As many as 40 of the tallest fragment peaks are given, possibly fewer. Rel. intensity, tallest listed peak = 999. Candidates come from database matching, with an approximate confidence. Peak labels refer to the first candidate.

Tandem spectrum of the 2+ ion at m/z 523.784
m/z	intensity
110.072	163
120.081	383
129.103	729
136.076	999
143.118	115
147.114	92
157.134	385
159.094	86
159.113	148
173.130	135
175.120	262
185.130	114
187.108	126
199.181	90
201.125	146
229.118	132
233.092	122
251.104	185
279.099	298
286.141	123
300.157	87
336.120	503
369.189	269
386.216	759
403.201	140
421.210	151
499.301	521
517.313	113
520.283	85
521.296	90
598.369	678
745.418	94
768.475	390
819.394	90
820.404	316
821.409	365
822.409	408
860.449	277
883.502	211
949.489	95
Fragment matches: [(175.120, "y1 +R"), (386.216, "y4 +PGG"), (499.301, "y5 +I"), (598.369, "y6 +V"), (768.475, "y8 +GL"), (883.502, "y9 +D"), (279.099, "b2 +YD"), (336.120, "b3 +G"), (369.189, "y4-NH3"), (251.104, "a2"), (286.141, "DGL internal"), (136.076, "imm(Y)")]
Peptide call: YDGLVIPGGR 0.99
Molecular formula: C47H75N13O14 | Monoisotopic mass: 1045.5556 Da | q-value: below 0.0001 | Neutral mass: 1045.553 Da

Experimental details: Protein cleavage by trypsin. Which fragmentation method? HCD.